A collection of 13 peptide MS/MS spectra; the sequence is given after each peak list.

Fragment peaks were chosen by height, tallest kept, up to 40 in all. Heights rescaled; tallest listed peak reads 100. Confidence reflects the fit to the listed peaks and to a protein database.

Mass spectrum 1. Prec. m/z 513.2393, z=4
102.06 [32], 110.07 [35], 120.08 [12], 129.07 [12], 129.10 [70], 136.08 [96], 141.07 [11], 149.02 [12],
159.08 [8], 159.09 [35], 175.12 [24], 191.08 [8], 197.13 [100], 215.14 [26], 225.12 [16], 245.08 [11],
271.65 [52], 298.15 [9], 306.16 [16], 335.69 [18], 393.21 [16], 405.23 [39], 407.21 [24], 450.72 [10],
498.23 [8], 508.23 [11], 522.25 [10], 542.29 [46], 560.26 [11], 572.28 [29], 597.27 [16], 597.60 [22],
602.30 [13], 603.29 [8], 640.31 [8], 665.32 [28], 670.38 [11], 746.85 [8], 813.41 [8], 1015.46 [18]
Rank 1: ELEDAYWKDDDKHVMR
Chance of being right: 99%
Stretches of unproven order: E1-E3, D4-A5
Assigned peaks:
ion	m/z
a1	102.06
imm(H)	110.07
imm(Y)	136.08
imm(W)	159.09
y1	175.12
a2	215.14
b2-18	225.12
internal-ED	245.08
y4^2+	271.65
y2	306.16
y5^2+	335.69
y6^2+	393.21
y3	405.23
y7^2+	450.72
y11^3+	498.23
y8^2+	508.23
y4	542.29
y13^3+	560.26
y9^2+	572.28
y10^2+	665.32
y5	670.38
y11^2+	746.85
y8	1015.46

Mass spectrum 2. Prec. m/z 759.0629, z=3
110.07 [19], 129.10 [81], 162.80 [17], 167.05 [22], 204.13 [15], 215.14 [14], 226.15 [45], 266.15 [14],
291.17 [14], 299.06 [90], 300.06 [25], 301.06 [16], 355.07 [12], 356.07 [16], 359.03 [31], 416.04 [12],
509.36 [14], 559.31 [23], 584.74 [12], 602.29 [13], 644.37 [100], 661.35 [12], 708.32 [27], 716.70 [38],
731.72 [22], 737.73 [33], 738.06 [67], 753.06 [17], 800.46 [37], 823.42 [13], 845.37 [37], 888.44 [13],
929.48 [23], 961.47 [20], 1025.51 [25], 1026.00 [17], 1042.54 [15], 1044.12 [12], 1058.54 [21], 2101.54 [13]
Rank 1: KPKFELGKLM[Oxidation]ELHGEGSSSGK
Chance of being right: 90%
Stretches of unproven order: K1-P2, F4-E5, L6-G7, K8-L12, G14-S18, G20-K21
Assigned peaks:
ion	m/z
imm(H)	110.07
y1-18	129.10
y2	204.13
b2	226.15
y3	291.17
y8	708.32
precursor-64^3+	737.73
precursor-64^3+ 13C	738.06
precursor-18^3+	753.06
b7	800.46
y16^2+	823.42
y9	845.37
y18^2+	961.47
y19^2+	1025.51

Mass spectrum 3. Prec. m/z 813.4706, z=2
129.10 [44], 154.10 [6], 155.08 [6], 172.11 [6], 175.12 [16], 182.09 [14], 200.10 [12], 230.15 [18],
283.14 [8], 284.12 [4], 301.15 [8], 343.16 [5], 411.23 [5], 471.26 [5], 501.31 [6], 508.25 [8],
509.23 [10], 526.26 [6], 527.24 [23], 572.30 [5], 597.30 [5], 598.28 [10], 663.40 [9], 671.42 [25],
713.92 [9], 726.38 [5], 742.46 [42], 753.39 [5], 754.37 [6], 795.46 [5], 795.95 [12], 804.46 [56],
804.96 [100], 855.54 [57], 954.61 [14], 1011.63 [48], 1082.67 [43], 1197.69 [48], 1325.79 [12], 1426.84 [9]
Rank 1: QATKDAGVIAGLNVLR
Chance of being right: 99%
Stretches of unproven order: Q1-A2, G11-L12, N13-L15
Assigned peaks:
ion	m/z
a2	172.11
y1	175.12
b2-18	182.09
b2	200.10
internal-TK	230.15
b3-18	283.14
b3-17	284.12
b3	301.15
internal-DAGV	343.16
b4-18	411.23
y4	501.31
b5-18	526.26
b5-17	527.24
b6-18	597.30
b6-17	598.28
y13^2+	663.40
y6	671.42
y14^2+	713.92
y7	742.46
b8-18	753.39
b8-17	754.37
precursor-18^2+	804.46
precursor-17^2+	804.96
y8	855.54
y9	954.61
y10	1011.63
y11	1082.67
y12	1197.69
y13	1325.79
y14	1426.84

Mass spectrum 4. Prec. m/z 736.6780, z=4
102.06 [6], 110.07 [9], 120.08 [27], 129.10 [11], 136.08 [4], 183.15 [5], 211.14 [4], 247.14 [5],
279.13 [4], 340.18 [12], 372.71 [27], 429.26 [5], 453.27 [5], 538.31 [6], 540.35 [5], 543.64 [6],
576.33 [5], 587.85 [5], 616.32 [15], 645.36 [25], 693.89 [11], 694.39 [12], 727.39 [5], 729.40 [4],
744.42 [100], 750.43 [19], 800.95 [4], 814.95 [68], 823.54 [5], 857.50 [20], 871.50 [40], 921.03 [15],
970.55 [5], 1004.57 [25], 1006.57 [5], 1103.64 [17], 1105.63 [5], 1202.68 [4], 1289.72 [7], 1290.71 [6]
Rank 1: KAQLVVIAHDVDPIELVVFLPALC[Carbamidomethyl]RK
Chance of being right: 99%
Stretches of unproven order: K1-V5, V6-A8, H9-D10, P21-A22, L23-K26
Assigned peaks:
ion	m/z
imm(E)	102.06
imm(H)	110.07
imm(F)	120.08
y1-18	129.10
internal-PI-28	183.15
internal-PI	211.14
internal-VF	247.14
internal-PIE	340.18
y6^2+	372.71
y7^2+	429.26
internal-PIEL	453.27
b10^2+	538.31
b5	540.35
b15^3+	543.64
y4	576.33
b11^2+	587.85
b12^2+	645.36
b13^2+	693.89
b13^2+ 13C	694.39
y6-17	727.39
y6	744.42
b14^2+	750.43
b15^2+	814.95
b8	823.54
y7	857.50
b16^2+	871.50
b17^2+	921.03
b18^2+	970.55
y8	1004.57
y9	1103.64
y21^2+	1202.68
b12	1289.72

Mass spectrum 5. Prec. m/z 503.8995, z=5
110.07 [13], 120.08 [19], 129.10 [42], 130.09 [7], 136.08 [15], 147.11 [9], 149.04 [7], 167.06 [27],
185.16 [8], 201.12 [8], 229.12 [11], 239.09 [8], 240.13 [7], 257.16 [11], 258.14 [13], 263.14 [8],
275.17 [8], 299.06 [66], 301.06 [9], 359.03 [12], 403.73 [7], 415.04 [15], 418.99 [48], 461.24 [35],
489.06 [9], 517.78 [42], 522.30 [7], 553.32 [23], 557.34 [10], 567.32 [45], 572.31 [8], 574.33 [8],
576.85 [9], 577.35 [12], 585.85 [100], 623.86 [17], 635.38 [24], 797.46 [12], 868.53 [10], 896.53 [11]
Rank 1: LDKAQIHDLVLVGGSTRIPKVQK
Chance of being right: 90%
Stretches of unproven order: L1-D2, K3-H7, G14-V21
Assigned peaks:
ion	m/z
imm(H)	110.07
y1-18	129.10
y1-17	130.09
y1	147.11
a2	201.12
b2	229.12
y2-18	257.16
y2-17	258.14
y2	275.17
b7^2+	403.73
b8^2+	461.24
b9^2+	517.78
y10^2+	557.34
b10^2+	567.32
y11-18^2+	576.85
y11-18^2+ 13C	577.35
y11^2+	585.85
b11^2+	623.86
y12^2+	635.38

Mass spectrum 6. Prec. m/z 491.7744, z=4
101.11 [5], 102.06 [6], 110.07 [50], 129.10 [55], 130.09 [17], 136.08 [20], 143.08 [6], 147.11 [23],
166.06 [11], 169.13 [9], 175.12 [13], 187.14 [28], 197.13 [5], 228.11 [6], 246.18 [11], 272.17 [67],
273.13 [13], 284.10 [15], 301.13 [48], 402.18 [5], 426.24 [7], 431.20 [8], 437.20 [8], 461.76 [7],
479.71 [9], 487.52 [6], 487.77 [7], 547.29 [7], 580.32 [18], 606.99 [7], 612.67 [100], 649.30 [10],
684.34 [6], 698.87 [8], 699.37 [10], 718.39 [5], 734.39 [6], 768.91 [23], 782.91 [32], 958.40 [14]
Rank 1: KPVSRPATAAAAAAGSREPR
Chance of being right: 90%
Stretches of unproven order: S4-R5, P6-E18
Assigned peaks:
ion	m/z
a1	101.11
imm(E)	102.06
y1	175.12
y2	272.17
precursor-17^4+	487.52
precursor-17^4+ 13C	487.77
y17^3+	547.29
y18^3+	580.32
y19^3+	612.67
y6-17	684.34
y15^2+	698.87
y15^2+ 13C	699.37

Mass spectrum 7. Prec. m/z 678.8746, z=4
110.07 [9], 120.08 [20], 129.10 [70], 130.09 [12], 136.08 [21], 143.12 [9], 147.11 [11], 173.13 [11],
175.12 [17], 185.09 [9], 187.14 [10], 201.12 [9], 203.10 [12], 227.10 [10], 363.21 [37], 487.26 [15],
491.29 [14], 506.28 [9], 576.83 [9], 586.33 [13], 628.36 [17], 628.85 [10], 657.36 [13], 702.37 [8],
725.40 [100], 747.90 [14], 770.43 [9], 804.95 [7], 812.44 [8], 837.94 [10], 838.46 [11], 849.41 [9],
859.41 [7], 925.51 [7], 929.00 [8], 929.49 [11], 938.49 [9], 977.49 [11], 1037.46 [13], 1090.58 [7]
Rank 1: TTTGNKVFGALKGAVDGGLSIPHSTKR
Chance of being right: 90%
Stretches of unproven order: T3-V7, F8-A10, G13-D16, S20-I21, S24-K26
Assigned peaks:
ion	m/z
imm(H)	110.07
imm(F)	120.08
internal-LS-28	173.13
y1	175.12
b2-18	185.09
internal-LS	201.12
b2	203.10
y6^2+	363.21
y4	491.29
y11^2+	576.83
y5	628.36
b7	702.37
y6	725.40
y15^2+	747.90
b18^2+	837.94
y8	925.51
b20-18^2+	929.00
b20-17^2+	929.49
b10	977.49
b11	1090.58

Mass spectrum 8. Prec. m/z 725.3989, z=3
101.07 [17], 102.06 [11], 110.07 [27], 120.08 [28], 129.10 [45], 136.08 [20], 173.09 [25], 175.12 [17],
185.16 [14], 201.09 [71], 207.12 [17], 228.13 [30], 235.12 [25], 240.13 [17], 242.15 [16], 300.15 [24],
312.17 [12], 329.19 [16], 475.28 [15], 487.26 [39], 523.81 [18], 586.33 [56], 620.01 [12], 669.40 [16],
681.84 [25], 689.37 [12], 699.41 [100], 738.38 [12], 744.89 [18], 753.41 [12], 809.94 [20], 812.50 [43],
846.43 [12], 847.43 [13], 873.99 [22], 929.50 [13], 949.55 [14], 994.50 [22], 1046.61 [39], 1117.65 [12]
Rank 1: AEVQKLQMEAPHIIVGTPGR
Chance of being right: 99%
Stretches of unproven order: A1-E2, M8-E9, G16-T17, P18-G19
Assigned peaks:
ion	m/z
imm(Q)	101.07
imm(E)	102.06
imm(H)	110.07
a2	173.09
y1	175.12
b2	201.09
internal-PH-28	207.12
internal-VQ	228.13
internal-PH	235.12
internal-LQ	242.15
b3	300.15
y3-17	312.17
y3	329.19
y9^2+	475.28
y5	487.26
y10^2+	523.81
y6	586.33
b6	669.40
b12^2+	681.84
y13^2+	689.37
y7	699.41
b13^2+	738.38
y14-17^2+	744.89
y15^2+	809.94
y8	812.50
y16^2+	873.99
y17-17^2+	929.50
y9	949.55
y10	1046.61
y11	1117.65

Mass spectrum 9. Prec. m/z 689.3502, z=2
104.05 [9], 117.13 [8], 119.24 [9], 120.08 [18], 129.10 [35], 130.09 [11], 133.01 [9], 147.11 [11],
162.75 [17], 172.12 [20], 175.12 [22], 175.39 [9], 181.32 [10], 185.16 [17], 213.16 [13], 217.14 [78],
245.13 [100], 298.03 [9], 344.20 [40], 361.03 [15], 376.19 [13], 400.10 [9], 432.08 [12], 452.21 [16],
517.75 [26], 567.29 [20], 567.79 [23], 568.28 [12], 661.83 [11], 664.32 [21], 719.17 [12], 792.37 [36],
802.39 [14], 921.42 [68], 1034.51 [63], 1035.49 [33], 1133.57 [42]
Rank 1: MLVIEQC[Carbamidomethyl]KNSR
Chance of being right: 99%
Stretches of unproven order: M1-L2, C7-K8, N9-S10
Assigned peaks:
ion	m/z
imm(M)	104.05
y1	175.12
internal-LV-28	185.16
internal-LV	213.16
a2	217.14
b2	245.13
b3	344.20
y3	376.19
y7-18^2+	452.21
y8^2+	517.75
y9^2+	567.29
y9^2+ 13C	567.79
y5	664.32
y6	792.37
y7	921.42
y8	1034.51
y9	1133.57

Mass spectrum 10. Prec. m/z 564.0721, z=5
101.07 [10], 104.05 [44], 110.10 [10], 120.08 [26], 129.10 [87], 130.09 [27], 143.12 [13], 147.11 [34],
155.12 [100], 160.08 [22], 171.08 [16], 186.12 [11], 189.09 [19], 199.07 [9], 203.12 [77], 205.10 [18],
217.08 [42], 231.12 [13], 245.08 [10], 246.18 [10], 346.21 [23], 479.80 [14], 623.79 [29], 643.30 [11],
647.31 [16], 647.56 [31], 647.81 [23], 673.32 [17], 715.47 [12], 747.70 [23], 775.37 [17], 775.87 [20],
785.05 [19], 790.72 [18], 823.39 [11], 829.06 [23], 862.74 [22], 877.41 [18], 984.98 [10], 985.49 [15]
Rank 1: VMTDESGKSKGFGFVSFERHEDAQK
Chance of being right: 90%
Stretches of unproven order: V1-M2, S6-K8, S9-K10, G11-F12, G13-F14, S16-D22, A23-Q24
Assigned peaks:
ion	m/z
imm(Q)	101.07
imm(M)	104.05
imm(F)	120.08
y1-18	129.10
y1-17	130.09
y1	147.11
internal-GK	186.12
internal-TD-28	189.09
internal-TD-18	199.07
a2	203.12
internal-TD	217.08
b2	231.12
internal-DE	245.08
y3	346.21
y10^2+	623.79
y11^2+	673.32
y20^3+	747.70
y13^2+	775.37
y13^2+ 13C	775.87
y21^3+	790.72
y22^3+	829.06
y23^3+	862.74
y15^2+	877.41
y17^2+	984.98
y17^2+ 13C	985.49

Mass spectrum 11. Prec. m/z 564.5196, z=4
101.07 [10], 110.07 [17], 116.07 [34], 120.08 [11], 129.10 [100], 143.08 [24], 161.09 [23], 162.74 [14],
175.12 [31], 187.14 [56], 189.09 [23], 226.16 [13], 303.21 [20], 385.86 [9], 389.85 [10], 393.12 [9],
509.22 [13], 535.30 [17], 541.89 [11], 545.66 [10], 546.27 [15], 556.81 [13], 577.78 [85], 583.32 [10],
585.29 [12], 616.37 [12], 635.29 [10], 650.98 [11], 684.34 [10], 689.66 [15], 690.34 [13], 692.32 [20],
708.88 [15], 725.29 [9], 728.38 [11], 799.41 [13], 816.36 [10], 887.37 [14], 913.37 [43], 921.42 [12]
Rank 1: STPKEETVNDPEEAGHRSGSK
Chance of being right: 90%
Stretches of unproven order: S1-T2, P3-K4, E5-V8, P11-E13, G15-K21
Assigned peaks:
ion	m/z
imm(H)	110.07
y1-18	129.10
a2	161.09
b2	189.09
y11^2+	577.78
internal-PKEET	585.29
y12^2+	635.29
y19^3+	689.66
y13^2+	692.32
y7	728.38
y8	799.41
y17^2+	921.42

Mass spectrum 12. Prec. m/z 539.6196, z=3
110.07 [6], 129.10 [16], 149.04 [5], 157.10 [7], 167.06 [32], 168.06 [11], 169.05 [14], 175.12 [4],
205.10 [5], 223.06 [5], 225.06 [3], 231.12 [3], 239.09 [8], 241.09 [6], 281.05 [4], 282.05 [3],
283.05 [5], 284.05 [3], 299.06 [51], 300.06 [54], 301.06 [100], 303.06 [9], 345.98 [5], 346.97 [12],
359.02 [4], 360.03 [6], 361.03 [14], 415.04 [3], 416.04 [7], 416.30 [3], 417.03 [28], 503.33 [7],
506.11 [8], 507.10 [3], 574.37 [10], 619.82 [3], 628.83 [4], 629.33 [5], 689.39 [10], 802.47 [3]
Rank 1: TMKHTTDLDASKIR
Chance of being right: 90%
Stretches of unproven order: T1-K3, H4-D7, K12-I13
Assigned peaks:
ion	m/z
imm(H)	110.07
y1	175.12
a2	205.10
y3	416.30
y4	503.33
y5	574.37
y11-18^2+	619.82
y11^2+	628.83
y11^2+ 13C	629.33
y6	689.39
y7	802.47

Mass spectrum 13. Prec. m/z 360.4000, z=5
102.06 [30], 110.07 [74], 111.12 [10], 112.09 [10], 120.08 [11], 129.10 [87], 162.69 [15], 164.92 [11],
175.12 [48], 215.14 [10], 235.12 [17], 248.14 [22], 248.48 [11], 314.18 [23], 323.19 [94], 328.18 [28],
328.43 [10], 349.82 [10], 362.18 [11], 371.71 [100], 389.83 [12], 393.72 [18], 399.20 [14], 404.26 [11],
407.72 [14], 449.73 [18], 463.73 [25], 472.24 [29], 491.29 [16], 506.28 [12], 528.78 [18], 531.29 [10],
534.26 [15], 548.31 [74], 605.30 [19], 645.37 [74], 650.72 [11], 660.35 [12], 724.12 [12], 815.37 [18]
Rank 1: KKGEPHHELPPGSTKR
Chance of being right: 99%
Stretches of unproven order: G3-H7, T14-K15
Assigned peaks:
ion	m/z
imm(E)	102.06
imm(H)	110.07
imm(R-17)	112.09
b2^2+	129.10
y1	175.12
internal-PH	235.12
y7^3+	248.14
y6-18^2+	314.18
y6^2+	323.19
y7^2+	371.71
b7-17^2+	399.20
y3	404.26
b7^2+	407.72
b8-17^2+	463.73
b8^2+	472.24
y4	491.29
b9^2+	528.78
y5	548.31
y6	645.37
b6-17	660.35

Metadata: Species of origin: Homo sapiens. The study examines PRMT5, a symmetric arginine dimethyltransferase, and its interacting nuclear and mitochondrial proteins in human cells, and evaluates arginine methylation of these partners. Conditions of this sample: treatment: untreated. Digest: trypsin. Instrument: Orbitrap Exploris 240; fragmentation: HCD.